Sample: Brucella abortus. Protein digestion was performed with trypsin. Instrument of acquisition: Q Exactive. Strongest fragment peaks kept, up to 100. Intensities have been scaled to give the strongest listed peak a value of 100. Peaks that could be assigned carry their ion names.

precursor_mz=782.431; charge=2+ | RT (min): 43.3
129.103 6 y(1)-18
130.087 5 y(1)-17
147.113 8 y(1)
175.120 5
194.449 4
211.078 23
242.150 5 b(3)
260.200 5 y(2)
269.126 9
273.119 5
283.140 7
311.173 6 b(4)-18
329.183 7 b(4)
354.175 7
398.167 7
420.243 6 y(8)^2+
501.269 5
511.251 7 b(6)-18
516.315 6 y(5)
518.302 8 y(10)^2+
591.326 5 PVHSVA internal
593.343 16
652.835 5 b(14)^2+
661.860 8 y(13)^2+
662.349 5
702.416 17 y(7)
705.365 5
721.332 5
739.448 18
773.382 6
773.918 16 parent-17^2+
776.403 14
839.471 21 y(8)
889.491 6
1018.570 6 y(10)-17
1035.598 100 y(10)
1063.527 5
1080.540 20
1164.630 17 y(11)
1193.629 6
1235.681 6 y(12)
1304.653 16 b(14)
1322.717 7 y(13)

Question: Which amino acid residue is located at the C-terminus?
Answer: Lysine, K.

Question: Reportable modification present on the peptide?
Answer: No, there is none to report.

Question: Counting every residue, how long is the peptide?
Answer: Its length is 16 residues.

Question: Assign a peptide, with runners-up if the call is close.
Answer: AGLSAEPVHSVANALK [0.99]